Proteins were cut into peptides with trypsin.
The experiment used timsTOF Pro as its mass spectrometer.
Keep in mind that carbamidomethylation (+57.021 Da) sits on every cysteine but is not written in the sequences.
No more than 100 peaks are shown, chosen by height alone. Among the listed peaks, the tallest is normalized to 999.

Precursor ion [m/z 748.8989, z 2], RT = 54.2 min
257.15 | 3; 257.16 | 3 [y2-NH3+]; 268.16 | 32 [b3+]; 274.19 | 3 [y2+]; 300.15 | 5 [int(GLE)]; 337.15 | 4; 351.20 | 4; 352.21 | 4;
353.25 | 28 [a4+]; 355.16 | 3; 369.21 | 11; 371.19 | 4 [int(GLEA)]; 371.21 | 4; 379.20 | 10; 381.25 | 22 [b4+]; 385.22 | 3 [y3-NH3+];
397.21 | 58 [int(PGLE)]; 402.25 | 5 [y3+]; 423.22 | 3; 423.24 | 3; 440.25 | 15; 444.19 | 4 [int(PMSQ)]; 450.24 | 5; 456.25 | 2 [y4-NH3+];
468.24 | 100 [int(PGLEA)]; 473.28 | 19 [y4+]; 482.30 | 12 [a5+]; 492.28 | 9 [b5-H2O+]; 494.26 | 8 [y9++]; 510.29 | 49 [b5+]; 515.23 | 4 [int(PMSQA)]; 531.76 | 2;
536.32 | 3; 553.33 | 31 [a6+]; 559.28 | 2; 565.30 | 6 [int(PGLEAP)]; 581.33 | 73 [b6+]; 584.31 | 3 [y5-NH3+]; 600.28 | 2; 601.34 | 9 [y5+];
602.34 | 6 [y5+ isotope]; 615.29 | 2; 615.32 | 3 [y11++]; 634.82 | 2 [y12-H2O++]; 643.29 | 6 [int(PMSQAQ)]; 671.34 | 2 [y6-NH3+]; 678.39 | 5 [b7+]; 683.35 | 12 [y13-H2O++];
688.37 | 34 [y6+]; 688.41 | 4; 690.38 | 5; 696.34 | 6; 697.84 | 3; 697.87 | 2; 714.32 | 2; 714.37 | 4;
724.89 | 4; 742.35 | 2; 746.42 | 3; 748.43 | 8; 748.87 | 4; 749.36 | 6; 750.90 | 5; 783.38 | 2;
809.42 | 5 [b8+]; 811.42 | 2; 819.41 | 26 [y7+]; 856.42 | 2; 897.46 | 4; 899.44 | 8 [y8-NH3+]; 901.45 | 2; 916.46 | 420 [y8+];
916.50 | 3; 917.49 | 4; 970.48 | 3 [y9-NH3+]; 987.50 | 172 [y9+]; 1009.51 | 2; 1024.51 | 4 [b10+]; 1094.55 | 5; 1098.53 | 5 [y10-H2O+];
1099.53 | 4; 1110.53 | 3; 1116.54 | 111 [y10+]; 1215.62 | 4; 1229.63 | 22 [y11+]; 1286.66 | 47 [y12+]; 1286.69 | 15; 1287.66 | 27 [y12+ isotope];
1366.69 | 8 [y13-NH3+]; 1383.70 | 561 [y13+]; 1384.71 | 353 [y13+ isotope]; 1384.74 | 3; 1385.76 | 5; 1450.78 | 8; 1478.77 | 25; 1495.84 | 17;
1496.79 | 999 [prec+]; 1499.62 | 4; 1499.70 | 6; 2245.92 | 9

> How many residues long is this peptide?
14 residues.

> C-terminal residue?
That is arginine (R).

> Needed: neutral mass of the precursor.
1495.783 Da. Working: subtract the proton mass 1.00728 from the m/z, then multiply by 2.

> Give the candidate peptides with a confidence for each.
IPGLEAPMSQAQVR
Reliability: 99%

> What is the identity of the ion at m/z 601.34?
Peak m/z 601.34 -> y5+: the last 5 residues (QAQVR), charge 1+.

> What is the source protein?
Coagulation factor VIIi (F7, A0A674EQV7, Salmo trutta), residues 174 to 187.

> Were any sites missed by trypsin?
Missed cleavages: none.

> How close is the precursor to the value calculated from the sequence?
m/z calculated: 748.8981. Resulting error: +1.0 ppm.